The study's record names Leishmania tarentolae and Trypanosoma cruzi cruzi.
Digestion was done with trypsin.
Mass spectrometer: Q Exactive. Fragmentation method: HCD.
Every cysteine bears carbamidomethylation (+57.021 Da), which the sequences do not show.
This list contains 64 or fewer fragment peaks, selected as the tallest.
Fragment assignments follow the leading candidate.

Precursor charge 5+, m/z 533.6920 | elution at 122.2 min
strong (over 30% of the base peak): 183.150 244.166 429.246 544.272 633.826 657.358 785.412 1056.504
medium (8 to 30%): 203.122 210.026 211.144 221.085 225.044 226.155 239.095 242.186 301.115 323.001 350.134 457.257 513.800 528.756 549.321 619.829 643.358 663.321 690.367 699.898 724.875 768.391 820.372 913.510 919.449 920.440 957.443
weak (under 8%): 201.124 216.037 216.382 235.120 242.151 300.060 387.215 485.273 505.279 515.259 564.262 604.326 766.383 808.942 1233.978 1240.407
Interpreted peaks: 244.17 is y2+ +PK; 429.25 is y4+ +GQ; 544.27 is y5+ +D; 657.36 is y6+ +L; 785.41 is y7+ +Q; 913.51 is y8+ +K; 457.26 is y8++; 513.80 is y9++ +L; 549.32 is y10++ +A; 643.36 is y12++ +ST; 699.90 is y13++ +L; 387.22 is b3+ +VMR; 663.32 is b5+ +FE; 919.45 is b7+ +QQ; 1056.50 is b8+ +H; 528.76 is b8++; 633.83 is b10++ +PL; 690.37 is b11++ +L; 226.16 is y2-H2O+; 768.39 is y7-NH3+; 724.88 is b12-H2O++; 203.12 is a2+; 183.15 is PL-CO internal; 201.12 is LS internal; 211.14 is PL internal; 235.12 is HP internal; 242.15 is QL internal; 242.19 is LK internal; 301.12 is DGQ internal; 485.27 is KQLD internal; 564.26 is MRFE internal
Candidate sequences:
- VMRFEQQHPLLSTALKQLDGQPK - almost certain, 99%
PTMs: none; Formula: C118H194N34O34S; Calculated mass: 2663.4217 Da; Precursor error: +0.7 ppm; Explained intensity: 78%; Bonds covered: 14 of 22; Residues whose order the peaks leave open: V1-R3, F4-E5, P9-L10, S12-T13, G20-Q21, P22-K23